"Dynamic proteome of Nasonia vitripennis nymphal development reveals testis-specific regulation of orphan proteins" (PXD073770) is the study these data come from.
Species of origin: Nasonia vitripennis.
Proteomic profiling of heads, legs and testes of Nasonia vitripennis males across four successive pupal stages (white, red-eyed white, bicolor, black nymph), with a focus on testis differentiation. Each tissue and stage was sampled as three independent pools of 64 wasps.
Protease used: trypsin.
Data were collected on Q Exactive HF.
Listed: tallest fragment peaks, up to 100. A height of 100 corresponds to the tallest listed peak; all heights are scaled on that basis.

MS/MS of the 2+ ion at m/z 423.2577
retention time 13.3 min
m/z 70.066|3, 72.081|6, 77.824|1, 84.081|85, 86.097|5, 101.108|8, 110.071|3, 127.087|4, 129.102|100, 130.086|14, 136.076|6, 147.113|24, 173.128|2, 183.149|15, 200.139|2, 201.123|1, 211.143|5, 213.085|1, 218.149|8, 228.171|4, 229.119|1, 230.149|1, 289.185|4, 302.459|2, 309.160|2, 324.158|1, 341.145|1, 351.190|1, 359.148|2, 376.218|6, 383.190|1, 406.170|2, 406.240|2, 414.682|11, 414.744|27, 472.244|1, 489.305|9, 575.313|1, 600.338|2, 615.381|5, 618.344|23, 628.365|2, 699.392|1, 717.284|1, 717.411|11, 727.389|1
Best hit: KVELSAAK
P(correct): 99%
Modifications: none
Chemical formula: C37H68N10O12
Monoisotopic mass: 844.5018 Da
Precursor error: -1.1 ppm
Intensity explained: 82%
Backbone bonds with an ion: 7 of 7
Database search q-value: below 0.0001
Source protein: Glucose-methanol-choline oxidoreductase N-terminal domain-containing protein (A0A7M7IUA2)
Protein's organism: Nasonia vitripennis
Neutral mass: 844.501 Da
Residues whose order the peaks leave open: none
What each peak is: y1-H2O = 129.102 | imm. K-NH3 = 84.081 | precursor-NH3++ = 414.744 | y1 = 147.113 | y6 = 618.344 | y1-NH3 = 130.086 | y7 = 717.411 | y5 = 489.305 | y2 = 218.149 | a1 = 101.108 | y4 = 376.218 | imm. V = 72.081 | imm. L/I = 86.097 | b2-NH3 = 211.143 | y3 = 289.185 | b2 = 228.171 | b6 = 628.365 | y2-H2O = 200.139 | y6-H2O = 600.338 | y2-NH3 = 201.123